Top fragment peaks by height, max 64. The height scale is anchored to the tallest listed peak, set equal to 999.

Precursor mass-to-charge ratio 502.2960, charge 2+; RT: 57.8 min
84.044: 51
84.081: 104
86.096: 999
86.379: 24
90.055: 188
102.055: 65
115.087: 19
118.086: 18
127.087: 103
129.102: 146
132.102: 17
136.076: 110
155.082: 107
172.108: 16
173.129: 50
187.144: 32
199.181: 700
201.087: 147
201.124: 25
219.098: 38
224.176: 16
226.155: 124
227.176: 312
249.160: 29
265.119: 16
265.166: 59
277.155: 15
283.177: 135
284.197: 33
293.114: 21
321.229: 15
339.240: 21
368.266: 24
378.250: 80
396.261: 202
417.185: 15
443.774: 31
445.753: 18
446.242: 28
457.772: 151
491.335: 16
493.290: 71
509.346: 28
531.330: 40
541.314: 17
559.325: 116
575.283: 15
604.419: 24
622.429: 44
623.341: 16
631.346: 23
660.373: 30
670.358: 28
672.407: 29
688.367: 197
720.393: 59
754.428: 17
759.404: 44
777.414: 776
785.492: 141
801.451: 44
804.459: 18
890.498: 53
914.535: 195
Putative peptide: LIGPKLYEA - 99%
Chemical formula: C48H78N10O13
Error: +2.5 ppm
Matched intensity: 82%
Backbone bonds with an ion: 8 of 8
From protein: General transcription and DNA repair factor IIH helicase/translocase subunit XPB (ERCC3, P19447)
Protein positions: 483-491
Organism: Homo sapiens
Measured neutral mass: 1002.577 Da
Assigned peaks:
* 84.044 = imm E-H2O
* 84.081 = imm K-NH3
* 86.096 = imm L/I
* 90.055 = y1
* 102.055 = imm E
* 127.087 = int(GP-CO)
* 136.076 = imm Y
* 155.082 = int(GP)
* 199.181 = a2
* 201.087 = y2-H2O
* 219.098 = y2
* 226.155 = int(PK)
* 227.176 = b2
* 249.160 = int(LY-CO)
* 265.119 = int(YE-CO)
* 277.155 = int(LY)
* 283.177 = int(GPK)
* 284.197 = b3
* 293.114 = int(YE)
* 339.240 = int(PKL)
* 396.261 = int(IGPK)
* 445.753 = y8²⁺
* 457.772 = b8²⁺
* 491.335 = b5-H2O
* 493.290 = parent-H2O²⁺
* 509.346 = b5
* 604.419 = b6-H2O
* 622.429 = b6
* 623.341 = y5
* 631.346 = int(PKLYE)
* 720.393 = y6
* 759.404 = y7-H2O
* 777.414 = y7
* 785.492 = b7
* 890.498 = y8
* 914.535 = b8

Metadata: The sample was prepared from Homo sapiens. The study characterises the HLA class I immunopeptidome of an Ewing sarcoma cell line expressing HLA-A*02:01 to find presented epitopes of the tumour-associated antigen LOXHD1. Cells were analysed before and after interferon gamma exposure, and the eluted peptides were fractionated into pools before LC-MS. The sample: run type: fraction series; strain: SK-N-MC expressing HLA-A*02:01; material: cells; health: Ewing sarcoma; treatment: interferon gamma; dose: 100 IU/mL; time: 24 h; extract: HLA class I peptides (bb7.2 immunoprecipitation); fraction: 9. No digest: the peptides were measured without adding a protease. Instrument: Orbitrap Fusion (fragmentation by HCD).